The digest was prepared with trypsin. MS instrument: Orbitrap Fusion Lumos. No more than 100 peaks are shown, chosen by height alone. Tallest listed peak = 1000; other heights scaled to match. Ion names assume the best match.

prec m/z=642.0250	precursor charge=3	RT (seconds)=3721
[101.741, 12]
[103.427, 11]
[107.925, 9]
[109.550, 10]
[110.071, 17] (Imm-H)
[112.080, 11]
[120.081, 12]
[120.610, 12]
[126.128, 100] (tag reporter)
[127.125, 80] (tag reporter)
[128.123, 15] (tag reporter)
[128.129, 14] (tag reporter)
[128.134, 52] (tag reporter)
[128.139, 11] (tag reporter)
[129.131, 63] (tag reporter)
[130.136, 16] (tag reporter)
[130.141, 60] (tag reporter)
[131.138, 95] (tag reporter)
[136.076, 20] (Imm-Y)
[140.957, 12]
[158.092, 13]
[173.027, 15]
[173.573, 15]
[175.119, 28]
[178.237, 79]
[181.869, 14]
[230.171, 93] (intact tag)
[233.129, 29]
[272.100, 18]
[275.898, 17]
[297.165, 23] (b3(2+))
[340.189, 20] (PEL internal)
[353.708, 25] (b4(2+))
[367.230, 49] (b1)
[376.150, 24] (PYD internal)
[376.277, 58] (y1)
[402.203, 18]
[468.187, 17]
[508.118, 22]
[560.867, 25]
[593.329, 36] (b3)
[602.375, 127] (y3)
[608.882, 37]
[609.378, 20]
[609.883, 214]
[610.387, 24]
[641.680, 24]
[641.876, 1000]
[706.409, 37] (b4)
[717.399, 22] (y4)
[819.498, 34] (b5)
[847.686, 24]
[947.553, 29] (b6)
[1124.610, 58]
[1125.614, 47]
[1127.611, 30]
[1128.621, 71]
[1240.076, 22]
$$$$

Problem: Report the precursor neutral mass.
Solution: 1923.053 Da, calculated as (m/z − 1.00728) × 3.

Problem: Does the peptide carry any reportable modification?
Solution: Yes - a TMT 6/10/11-plex tag on the N-terminus and a TMT 6/10/11-plex tag on K12.

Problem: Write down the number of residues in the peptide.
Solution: Its length is 12 residues.

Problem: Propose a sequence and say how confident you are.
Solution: [+229.1629]-HPELLQPYDPEK[+229.1629]
Assignment confidence: 99%

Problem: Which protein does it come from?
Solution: Myosin tail domain-containing protein (CGNL1, A0ABI7Y6B5), residues 148 to 159.